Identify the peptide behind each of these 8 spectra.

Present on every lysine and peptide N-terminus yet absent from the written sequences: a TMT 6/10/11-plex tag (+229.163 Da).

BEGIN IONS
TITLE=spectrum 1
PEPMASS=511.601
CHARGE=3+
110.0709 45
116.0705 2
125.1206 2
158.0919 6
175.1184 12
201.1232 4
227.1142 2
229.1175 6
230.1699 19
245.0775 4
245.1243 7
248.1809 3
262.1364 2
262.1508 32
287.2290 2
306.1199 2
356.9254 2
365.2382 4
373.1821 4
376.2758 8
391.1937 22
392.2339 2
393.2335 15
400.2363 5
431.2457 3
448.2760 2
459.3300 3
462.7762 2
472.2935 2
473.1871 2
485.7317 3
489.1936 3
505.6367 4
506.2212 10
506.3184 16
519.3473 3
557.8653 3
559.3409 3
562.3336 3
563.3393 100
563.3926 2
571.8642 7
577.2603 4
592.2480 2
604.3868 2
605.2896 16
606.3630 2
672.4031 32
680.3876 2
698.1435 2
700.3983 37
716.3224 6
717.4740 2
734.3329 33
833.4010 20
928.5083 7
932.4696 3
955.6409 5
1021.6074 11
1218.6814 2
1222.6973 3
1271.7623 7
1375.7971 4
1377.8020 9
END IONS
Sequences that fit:
1. YLGHVEVDESR: 99%
Monoisotopic mass: 1531.7834 Da; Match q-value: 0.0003; Precursor neutral mass: 1531.781 Da
Fragment matches:
ion	m/z
imm H	110.0709
y(1)-NH3	158.0919
y(1)	175.1184
int(VE-CO)	201.1232
int(VE)	229.1175
intact tag	230.1699
int(DE)	245.0775
y(2)-NH3	245.1243
y(2)	262.1508
a(1)	365.2382
y(3)-H2O	373.1821
y(3)	391.1937
b(1)	393.2335
b(5)^2+	400.2363
int(EVDE)	473.1871
y(8)^2+	485.7317
y(4)-NH3	489.1936
y(4)	506.2212
b(2)	506.3184
b(3)	563.3393
y(5)	605.2896
a(4)	672.4031
b(4)	700.3983
y(6)-H2O	716.3224
y(6)	734.3329
y(7)	833.4010
b(6)	928.5083

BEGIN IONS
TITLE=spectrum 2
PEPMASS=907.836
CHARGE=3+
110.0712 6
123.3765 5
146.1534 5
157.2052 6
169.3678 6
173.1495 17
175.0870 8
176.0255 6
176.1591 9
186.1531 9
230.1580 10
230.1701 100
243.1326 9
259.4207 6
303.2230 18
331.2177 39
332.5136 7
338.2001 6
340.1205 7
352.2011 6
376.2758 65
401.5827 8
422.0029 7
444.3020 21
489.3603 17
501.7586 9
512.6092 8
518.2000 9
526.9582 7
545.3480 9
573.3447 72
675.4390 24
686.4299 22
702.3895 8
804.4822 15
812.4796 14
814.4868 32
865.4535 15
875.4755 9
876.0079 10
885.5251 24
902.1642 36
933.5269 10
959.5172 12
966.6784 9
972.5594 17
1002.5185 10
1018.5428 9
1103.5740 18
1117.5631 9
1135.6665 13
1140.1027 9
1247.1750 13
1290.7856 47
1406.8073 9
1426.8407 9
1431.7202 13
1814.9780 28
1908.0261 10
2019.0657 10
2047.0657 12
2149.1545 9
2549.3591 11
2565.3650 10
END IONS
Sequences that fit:
1. TLELQASSEQDKEEWIK: 99%
Monoisotopic mass: 2720.4841 Da; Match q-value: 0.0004; Precursor neutral mass: 2720.486 Da
Fragment matches:
ion	m/z
intact tag	230.1701
int(LE)	243.1326
a(1)	303.2230
b(1)	331.2177
y(1)	376.2758
b(2)	444.3020
y(2)	489.3603
a(3)	545.3480
b(3)	573.3447
y(3)	675.4390
b(4)	686.4299
y(4)	804.4822
b(5)	814.4868
y(10)^2+	875.4755
b(6)	885.5251
p-NH3^3+	902.1642
y(5)	933.5269
b(13)^2+	959.5172
b(7)	972.5594
y(13)^2+	1018.5428
y(6)	1290.7856
b(11)	1431.7202
y(12)	1908.0261
a(14)	2019.0657
b(14)	2047.0657
y(14)	2149.1545

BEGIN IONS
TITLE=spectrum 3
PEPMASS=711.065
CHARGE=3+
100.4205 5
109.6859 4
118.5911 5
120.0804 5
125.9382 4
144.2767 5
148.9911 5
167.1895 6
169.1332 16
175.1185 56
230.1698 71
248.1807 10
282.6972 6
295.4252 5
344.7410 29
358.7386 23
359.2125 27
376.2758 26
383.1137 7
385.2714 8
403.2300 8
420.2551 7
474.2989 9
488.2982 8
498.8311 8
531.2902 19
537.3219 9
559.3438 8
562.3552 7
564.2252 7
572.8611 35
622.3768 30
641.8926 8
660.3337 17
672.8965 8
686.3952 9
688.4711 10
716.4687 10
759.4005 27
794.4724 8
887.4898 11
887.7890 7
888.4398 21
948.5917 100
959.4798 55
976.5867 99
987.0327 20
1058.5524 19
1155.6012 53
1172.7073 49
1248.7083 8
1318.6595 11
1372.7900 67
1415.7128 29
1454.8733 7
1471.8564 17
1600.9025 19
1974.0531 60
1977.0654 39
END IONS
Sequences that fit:
1. EKPYPVAEVEQLDR: 99%
Monoisotopic mass: 2130.1727 Da; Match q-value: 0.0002; Precursor neutral mass: 2130.173 Da
Fragment matches:
ion	m/z
y(1)	175.1185
intact tag	230.1698
b(2)^2+	358.7386
b(1)	359.2125
y(3)	403.2300
y(4)	531.2902
b(5)^2+	537.3219
b(7)^2+	622.3768
y(5)	660.3337
a(2)	688.4711
b(2)	716.4687
y(6)	759.4005
y(7)	888.4398
a(4)	948.5917
y(8)	959.4798
b(4)	976.5867
y(9)	1058.5524
y(10)	1155.6012
b(6)	1172.7073
y(11)	1318.6595
b(8)	1372.7900
y(12)	1415.7128
b(9)	1471.8564
b(10)	1600.9025

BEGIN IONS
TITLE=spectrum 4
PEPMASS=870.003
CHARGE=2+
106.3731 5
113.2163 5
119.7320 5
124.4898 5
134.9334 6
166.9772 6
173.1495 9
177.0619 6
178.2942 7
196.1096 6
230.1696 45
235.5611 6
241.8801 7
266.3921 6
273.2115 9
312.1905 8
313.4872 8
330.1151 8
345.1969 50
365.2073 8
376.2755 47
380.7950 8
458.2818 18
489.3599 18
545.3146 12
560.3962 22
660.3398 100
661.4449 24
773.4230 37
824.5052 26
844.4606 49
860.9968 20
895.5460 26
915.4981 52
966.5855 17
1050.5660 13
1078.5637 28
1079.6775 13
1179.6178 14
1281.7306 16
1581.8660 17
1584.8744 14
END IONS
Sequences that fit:
1. DLSDLAAYTALK: 99%
Monoisotopic mass: 1737.9918 Da; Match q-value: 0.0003; Precursor neutral mass: 1737.991 Da
Fragment matches:
ion	m/z
intact tag	230.1696
b(1)	345.1969
y(1)	376.2755
b(2)	458.2818
y(2)	489.3599
b(3)	545.3146
y(3)	560.3962
b(4)	660.3398
y(4)	661.4449
b(5)	773.4230
y(5)	824.5052
b(6)	844.4606
p-H2O^2+	860.9968
y(6)	895.5460
b(7)	915.4981
y(7)	966.5855
a(8)	1050.5660
b(8)	1078.5637
b(9)	1179.6178
y(10)	1281.7306

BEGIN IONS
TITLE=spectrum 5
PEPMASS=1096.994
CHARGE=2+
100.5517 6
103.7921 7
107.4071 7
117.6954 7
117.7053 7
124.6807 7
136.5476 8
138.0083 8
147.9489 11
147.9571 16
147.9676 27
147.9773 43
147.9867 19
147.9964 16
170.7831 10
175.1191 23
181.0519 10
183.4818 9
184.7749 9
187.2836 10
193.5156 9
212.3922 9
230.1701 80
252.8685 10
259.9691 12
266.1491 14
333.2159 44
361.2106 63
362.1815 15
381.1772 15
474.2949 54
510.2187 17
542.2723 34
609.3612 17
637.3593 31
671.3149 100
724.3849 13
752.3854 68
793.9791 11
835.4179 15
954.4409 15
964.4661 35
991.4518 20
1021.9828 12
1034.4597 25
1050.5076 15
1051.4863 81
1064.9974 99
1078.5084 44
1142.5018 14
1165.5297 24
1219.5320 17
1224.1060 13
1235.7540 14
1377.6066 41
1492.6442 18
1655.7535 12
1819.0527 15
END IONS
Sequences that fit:
1. MLYDM[Oxidation]ENPPADEYFGR: 99%
Monoisotopic mass: 2191.9757 Da; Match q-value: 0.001; Precursor neutral mass: 2191.973 Da
Fragment matches:
ion	m/z
y(1)	175.1191
intact tag	230.1701
int(PPA)	266.1491
a(1)	333.2159
b(1)	361.2106
y(3)-NH3	362.1815
int(PPAD)	381.1772
b(2)	474.2949
int(PPADE)	510.2187
y(4)	542.2723
a(3)	609.3612
b(3)	637.3593
y(5)	671.3149
b(4)	752.3854
b(5)-CH4SO	835.4179
y(8)	954.4409
b(6)-CH4SO	964.4661
y(9)-NH3	1034.4597
y(9)	1051.4863
p-CH4SO^2+	1064.9974
b(7)-CH4SO	1078.5084
b(7)	1142.5018
y(10)	1165.5297
y(12)-CH4SO	1377.6066
y(13)-CH4SO	1492.6442

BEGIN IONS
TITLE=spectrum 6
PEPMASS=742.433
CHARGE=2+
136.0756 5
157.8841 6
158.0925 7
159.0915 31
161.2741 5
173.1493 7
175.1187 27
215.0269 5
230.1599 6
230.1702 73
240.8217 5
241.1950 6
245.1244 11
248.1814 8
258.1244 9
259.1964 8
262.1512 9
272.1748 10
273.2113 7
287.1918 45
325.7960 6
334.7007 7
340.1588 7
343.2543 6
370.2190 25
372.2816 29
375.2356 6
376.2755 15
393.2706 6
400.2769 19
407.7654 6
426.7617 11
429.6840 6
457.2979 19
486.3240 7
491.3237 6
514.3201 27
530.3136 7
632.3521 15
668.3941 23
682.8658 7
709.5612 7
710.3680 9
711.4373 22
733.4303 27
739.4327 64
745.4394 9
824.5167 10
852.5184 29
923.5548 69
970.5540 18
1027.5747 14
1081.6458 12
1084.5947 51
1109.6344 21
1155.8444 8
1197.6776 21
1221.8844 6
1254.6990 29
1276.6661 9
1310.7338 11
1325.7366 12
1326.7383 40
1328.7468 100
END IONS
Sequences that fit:
1. GLGGPGAIAWISR: 99%
Monoisotopic mass: 1482.8510 Da; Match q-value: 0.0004; Precursor neutral mass: 1482.851 Da
Fragment matches:
ion	m/z
y(1)-NH3	158.0925
imm W	159.0915
y(1)	175.1187
intact tag	230.1702
y(2)-NH3	245.1244
int(AW)	258.1244
a(1)	259.1964
y(2)	262.1512
b(1)	287.1918
a(2)	372.2816
y(3)	375.2356
b(2)	400.2769
b(3)	457.2979
a(4)	486.3240
b(4)	514.3201
y(5)	632.3521
b(6)	668.3941
a(7)	711.4373
p-H2O^2+	733.4303
b(7)	739.4327
y(6)	745.4394
a(8)	824.5167
b(8)	852.5184
b(9)	923.5548
y(9)	970.5540
y(10)	1027.5747
a(10)	1081.6458
y(11)	1084.5947
b(10)	1109.6344
y(12)	1197.6776

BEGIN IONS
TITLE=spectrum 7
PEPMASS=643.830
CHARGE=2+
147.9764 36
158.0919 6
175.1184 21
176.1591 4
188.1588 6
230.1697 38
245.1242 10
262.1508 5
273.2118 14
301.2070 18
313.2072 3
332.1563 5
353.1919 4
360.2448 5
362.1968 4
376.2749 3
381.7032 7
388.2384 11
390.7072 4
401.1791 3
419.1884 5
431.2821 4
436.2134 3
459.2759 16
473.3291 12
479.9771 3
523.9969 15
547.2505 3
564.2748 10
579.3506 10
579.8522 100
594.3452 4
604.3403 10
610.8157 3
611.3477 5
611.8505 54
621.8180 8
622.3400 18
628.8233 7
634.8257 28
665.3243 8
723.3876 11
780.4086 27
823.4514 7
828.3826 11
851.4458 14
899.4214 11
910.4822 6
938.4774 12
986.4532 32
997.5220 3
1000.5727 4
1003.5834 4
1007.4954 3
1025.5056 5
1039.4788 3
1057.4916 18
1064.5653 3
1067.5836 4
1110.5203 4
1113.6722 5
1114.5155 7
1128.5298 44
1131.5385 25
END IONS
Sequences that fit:
1. ASAYTGASSSR: 99%
Monoisotopic mass: 1285.6465 Da; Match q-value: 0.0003; Precursor neutral mass: 1285.645 Da
Fragment matches:
ion	m/z
y(1)-NH3	158.0919
y(1)	175.1184
intact tag	230.1697
y(2)-NH3	245.1242
y(2)	262.1508
a(1)	273.2118
b(1)	301.2070
y(3)-NH3	332.1563
a(2)	360.2448
b(2)	388.2384
y(4)-NH3	419.1884
a(3)	431.2821
y(4)	436.2134
b(3)	459.2759
y(6)-NH3	547.2505
y(6)	564.2748
a(4)	594.3452
b(4)	622.3400
p-H2O^2+	634.8257
y(7)	665.3243
b(5)	723.3876
b(6)	780.4086
a(7)	823.4514
y(8)	828.3826
b(7)	851.4458
y(9)	899.4214
a(8)	910.4822
b(8)	938.4774
y(10)	986.4532
b(9)-H2O	1007.4954
b(9)	1025.5056

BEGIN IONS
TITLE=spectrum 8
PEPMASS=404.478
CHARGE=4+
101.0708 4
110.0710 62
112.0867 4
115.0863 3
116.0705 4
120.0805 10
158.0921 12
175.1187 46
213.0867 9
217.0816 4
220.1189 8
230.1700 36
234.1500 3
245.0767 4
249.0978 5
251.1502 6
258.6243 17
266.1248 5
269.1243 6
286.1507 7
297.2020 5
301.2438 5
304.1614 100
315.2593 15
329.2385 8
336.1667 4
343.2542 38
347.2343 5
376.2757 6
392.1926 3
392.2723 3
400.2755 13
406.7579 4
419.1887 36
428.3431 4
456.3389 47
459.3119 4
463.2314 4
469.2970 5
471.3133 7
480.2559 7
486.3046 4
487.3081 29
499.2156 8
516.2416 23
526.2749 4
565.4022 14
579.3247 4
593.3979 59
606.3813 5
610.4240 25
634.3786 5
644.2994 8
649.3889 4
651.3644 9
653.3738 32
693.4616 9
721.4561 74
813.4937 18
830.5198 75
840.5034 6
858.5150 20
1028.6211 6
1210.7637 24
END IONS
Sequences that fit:
1. ILHQHLGAPDER: 99%
Monoisotopic mass: 1613.8841 Da; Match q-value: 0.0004; Precursor neutral mass: 1613.883 Da
Fragment matches:
ion	m/z
imm Q	101.0708
imm H	110.0710
imm R-NH3	112.0867
y(1)-NH3	158.0921
y(1)	175.1187
int(PD)	213.0867
int(DE-CO)	217.0816
intact tag	230.1700
int(DE)	245.0767
int(LH)	251.1502
y(4)^2+	258.6243
int(HQ)	266.1248
y(2)-H2O	286.1507
b(3)^2+	297.2020
y(2)	304.1614
a(1)	315.2593
b(1)	343.2542
y(3)	419.1887
a(2)	428.3431
b(2)	456.3389
b(6)^2+	486.3046
y(4)-NH3	499.2156
y(4)	516.2416
a(3)	565.4022
b(3)	593.3979
y(6)	644.2994
a(4)	693.4616
b(4)	721.4561
a(5)	830.5198
b(5)-H2O	840.5034
b(5)	858.5150
b(7)	1028.6211

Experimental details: The sample was sourced from Canis lupus familiaris. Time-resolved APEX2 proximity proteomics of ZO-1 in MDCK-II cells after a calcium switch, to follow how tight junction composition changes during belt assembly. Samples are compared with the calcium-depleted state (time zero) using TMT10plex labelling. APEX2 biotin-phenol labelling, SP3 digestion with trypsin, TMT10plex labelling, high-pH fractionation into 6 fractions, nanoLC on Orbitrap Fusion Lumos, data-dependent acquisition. Protein cleavage by trypsin. Data acquired on Orbitrap Fusion Lumos.